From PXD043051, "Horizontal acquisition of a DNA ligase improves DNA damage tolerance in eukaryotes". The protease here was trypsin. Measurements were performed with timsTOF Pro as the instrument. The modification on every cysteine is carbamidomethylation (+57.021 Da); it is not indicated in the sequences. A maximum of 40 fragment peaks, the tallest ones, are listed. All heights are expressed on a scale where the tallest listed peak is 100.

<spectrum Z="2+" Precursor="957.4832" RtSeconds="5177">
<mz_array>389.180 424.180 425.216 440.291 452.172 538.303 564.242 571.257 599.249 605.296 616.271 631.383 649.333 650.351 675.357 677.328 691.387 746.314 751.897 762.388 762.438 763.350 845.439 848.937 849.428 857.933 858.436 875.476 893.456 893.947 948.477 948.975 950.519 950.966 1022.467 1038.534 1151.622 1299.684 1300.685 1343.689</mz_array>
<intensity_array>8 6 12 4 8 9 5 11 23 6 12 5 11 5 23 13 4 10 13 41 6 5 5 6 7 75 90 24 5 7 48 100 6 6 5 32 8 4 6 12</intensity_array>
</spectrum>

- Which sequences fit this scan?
  #1 QAPDGFFLYLSHLYSR	0.99

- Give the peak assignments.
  {"425.216": "y3", "538.303": "y4", "675.357": "y5", "762.388": "y6", "875.476": "y7", "1038.534": "y8", "1151.622": "y9", "751.897": "y12++", "857.933": "y14++", "893.456": "y15++", "616.271": "b6", "763.350": "b7", "858.436": "y7-NH3", "848.937": "y14-H2O++", "849.428": "y14-NH3++", "452.172": "b5-NH3", "599.249": "b6-NH3", "746.314": "b7-NH3", "1022.467": "b9-NH3", "948.477": "prec-H2O++", "948.975": "prec-NH3++", "564.242": "internal-PDGFF", "677.328": "internal-PDGFFL"}

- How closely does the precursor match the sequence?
  The calculated m/z equals 957.4809; accordingly, the error equals +2.4 ppm.

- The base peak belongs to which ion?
  The signal at m/z 948.975 corresponds to prec-NH3++, namely the whole peptide after loss of ammonia.